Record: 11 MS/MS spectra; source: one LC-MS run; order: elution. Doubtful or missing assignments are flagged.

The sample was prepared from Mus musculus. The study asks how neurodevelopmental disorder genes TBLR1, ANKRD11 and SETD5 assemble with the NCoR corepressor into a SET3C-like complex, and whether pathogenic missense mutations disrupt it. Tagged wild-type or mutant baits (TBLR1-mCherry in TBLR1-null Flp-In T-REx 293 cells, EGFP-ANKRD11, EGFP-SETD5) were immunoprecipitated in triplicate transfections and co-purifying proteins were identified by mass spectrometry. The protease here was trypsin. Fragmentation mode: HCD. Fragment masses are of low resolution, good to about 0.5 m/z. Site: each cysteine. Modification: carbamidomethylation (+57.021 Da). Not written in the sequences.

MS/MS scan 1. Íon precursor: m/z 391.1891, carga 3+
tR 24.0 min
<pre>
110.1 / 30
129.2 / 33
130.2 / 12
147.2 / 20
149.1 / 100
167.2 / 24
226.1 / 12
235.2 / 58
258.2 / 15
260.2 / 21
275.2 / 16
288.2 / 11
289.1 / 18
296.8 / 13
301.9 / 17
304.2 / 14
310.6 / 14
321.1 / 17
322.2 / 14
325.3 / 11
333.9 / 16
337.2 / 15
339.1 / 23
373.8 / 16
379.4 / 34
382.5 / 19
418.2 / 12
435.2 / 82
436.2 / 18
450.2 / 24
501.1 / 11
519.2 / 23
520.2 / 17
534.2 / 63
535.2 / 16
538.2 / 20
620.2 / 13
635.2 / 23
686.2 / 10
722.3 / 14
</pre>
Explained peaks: 147.2: y1, 275.2: y2, 435.2: y3, 534.2: y4, 635.2: y5, 722.3: y6, 235.2: b2, 450.2: b4, 129.2: y1-18, 258.2: y2-17, 418.2: y3-17, 304.2: b3-18, 260.2: b5-18^2+, 110.1: Imm-H, 436.2: y3 M+1, 535.2: y4 M+1
Top candidate: HPSQSTVCQK
Estimated confidence: very strong
Formula: C47H78N16O17S
Organism: Mus musculus
Measured neutral mass: 1170.545 Da

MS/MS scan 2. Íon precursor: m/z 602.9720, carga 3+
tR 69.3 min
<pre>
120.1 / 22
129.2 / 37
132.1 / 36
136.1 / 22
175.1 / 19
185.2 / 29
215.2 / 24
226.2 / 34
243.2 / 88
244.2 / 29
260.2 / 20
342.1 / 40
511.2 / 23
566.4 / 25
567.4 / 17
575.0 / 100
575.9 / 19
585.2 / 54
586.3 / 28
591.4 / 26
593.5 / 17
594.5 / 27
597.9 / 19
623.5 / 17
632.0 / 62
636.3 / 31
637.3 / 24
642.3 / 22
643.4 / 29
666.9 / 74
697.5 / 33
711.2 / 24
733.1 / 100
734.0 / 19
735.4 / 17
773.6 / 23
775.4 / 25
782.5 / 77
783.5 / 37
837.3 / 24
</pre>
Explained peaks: none made
Top candidate: unknown
Measured neutral mass: 1805.894 Da

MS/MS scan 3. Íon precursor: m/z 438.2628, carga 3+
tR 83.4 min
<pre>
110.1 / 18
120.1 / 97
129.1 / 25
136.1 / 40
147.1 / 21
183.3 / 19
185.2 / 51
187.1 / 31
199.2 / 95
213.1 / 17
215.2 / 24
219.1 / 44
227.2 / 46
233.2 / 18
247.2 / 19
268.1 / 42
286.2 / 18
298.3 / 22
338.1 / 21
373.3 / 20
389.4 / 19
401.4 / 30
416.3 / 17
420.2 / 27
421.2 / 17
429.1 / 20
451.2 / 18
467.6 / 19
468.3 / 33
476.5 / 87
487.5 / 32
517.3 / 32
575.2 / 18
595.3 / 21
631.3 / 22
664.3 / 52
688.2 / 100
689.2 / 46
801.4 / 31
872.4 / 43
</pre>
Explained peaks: 468.3: y4, 631.3: y5, 688.2: y6, 801.4: y7, 401.4: y7^2+, 268.1: y7^3+, 872.4: y8, 487.5: y9^2+, 227.2: b2, 451.2: y4-17, 199.2: a2, 110.1: Imm-H, 136.1: Imm-Y, 689.2: y6 M+1
Top candidate: LLLTAIGYGHVR
Estimated confidence: very strong
Formula: C61H101N17O15
Organism: Mus musculus
Measured neutral mass: 1311.767 Da

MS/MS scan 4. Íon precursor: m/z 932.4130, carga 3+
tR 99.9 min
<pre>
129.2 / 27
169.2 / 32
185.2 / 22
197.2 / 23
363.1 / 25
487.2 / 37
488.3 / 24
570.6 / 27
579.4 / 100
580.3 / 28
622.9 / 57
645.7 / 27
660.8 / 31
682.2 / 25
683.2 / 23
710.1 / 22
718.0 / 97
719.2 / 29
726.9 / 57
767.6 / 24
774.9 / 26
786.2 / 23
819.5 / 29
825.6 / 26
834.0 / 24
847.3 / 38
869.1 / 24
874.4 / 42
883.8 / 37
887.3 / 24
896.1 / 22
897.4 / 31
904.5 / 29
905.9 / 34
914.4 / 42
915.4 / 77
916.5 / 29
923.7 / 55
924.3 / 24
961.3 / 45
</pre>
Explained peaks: 363.1: y3, 847.3: y7, 961.3: y8, 579.4: y10^2+, 622.9: y11^2+, 874.4: b7, 726.9: b12^2+
Top candidate: DSGQWHYFDDNSVSPVNENQIESK
Estimated confidence: strong
Formula: C120H171N33O45
Organism: Mus musculus
Measured neutral mass: 2794.217 Da

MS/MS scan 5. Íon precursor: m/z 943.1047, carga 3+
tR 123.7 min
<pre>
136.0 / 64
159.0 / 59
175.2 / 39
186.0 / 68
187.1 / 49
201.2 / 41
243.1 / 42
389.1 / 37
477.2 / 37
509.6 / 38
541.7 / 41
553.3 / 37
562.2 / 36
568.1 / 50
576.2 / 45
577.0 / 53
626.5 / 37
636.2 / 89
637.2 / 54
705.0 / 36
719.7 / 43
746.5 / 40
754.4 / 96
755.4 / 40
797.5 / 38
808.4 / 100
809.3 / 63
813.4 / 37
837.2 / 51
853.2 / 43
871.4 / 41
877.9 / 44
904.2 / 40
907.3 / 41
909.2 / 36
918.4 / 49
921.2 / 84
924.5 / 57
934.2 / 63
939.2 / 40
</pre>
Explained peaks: none made
Top candidate: none found
Measured neutral mass: 2826.292 Da

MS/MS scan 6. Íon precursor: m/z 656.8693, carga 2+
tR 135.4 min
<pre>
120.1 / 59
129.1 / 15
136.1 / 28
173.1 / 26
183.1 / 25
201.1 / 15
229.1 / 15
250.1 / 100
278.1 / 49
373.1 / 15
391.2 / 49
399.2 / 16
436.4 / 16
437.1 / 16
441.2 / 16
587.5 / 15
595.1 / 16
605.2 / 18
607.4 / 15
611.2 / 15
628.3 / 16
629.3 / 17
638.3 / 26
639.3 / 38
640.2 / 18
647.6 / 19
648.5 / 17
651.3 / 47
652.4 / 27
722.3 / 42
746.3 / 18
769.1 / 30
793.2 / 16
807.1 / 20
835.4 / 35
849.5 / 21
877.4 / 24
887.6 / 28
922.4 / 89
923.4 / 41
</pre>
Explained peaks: 441.2: y3, 651.3: y5, 722.3: y6, 835.4: y7, 922.4: y8, 278.1: b2, 391.2: b3, 373.1: b3-18, 250.1: a2, 647.6: precursor-18^2+, 120.1: Imm-F, 136.1: Imm-Y, 923.4: y8 M+1
Top candidate: NYLSLAPLFFK
Estimated confidence: strong
Formula: C66H97N13O15
Organism: Mus musculus
Measured neutral mass: 1311.724 Da

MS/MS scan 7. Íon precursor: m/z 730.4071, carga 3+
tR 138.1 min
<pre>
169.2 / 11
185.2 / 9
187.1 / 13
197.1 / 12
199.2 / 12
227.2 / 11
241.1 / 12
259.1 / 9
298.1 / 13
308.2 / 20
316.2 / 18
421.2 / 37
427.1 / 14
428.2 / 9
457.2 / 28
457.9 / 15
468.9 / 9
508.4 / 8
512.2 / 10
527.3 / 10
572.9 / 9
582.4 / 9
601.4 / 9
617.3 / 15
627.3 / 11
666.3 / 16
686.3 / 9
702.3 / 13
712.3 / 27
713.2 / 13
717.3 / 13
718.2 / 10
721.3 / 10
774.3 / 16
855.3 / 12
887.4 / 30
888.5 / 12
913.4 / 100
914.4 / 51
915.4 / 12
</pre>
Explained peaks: none made
Top candidate: no confident match
Measured neutral mass: 2188.199 Da

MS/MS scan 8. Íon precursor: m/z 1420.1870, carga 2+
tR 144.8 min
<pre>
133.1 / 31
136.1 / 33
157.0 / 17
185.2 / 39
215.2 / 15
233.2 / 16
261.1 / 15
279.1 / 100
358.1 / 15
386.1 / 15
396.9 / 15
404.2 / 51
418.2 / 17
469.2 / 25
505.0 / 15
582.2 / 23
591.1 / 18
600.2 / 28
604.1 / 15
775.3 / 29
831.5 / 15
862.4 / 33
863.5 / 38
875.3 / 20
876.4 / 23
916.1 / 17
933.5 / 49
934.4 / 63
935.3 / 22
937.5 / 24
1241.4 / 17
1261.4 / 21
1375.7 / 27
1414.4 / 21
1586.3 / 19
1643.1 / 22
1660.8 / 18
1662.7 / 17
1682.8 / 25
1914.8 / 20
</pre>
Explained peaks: 404.2: y3, 604.1: y5, 775.3: y7, 862.4: y8, 933.5: y9, 1261.4: y12, 505.0: b4, 157.0: y1-18, 386.1: b3-18, 600.2: b5-18, 875.3: b7-18, 876.4: b7-17, 1662.7: b14-17
Top candidate: ENCTLQFESAWVLTNIASGNSLQTR
Estimated confidence: strong
Formula: C121H191N35O42S
Organism: Mus musculus
Measured neutral mass: 2838.359 Da

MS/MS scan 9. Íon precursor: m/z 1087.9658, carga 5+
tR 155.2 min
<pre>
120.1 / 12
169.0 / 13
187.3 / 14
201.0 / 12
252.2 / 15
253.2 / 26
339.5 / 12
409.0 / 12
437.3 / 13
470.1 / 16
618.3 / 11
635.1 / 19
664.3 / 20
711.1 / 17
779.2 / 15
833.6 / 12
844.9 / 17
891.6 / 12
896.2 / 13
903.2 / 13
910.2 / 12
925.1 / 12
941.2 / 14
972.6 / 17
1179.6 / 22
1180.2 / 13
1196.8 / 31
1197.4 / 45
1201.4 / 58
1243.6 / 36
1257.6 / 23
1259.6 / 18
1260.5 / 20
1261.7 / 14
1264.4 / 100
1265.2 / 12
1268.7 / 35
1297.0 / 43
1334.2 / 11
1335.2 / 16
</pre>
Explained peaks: none made
Top candidate: no peptide assigned
Measured neutral mass: 5434.793 Da

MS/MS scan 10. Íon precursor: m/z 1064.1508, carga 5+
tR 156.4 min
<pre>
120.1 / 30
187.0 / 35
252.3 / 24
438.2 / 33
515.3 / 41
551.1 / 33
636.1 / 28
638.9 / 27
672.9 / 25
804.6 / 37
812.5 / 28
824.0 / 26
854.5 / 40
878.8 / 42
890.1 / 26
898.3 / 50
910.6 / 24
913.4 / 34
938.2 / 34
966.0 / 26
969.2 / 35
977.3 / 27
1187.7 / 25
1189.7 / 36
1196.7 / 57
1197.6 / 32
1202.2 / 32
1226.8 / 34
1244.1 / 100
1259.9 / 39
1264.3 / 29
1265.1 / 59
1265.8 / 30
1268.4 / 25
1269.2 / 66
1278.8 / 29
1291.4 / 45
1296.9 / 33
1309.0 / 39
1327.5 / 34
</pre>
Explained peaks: none made
Top candidate: no peptide assigned
Measured neutral mass: 5315.718 Da

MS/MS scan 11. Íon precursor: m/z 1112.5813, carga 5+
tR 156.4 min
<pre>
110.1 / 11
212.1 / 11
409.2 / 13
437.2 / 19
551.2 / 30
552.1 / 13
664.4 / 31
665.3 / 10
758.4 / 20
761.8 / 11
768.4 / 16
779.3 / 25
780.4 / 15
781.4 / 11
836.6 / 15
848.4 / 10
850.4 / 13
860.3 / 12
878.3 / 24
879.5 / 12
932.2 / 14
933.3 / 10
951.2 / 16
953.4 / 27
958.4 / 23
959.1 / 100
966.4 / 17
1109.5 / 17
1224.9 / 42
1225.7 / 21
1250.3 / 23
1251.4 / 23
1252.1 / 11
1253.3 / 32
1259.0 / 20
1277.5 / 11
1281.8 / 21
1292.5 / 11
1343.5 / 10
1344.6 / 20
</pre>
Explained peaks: none made
Top candidate: none found
Measured neutral mass: 5557.870 Da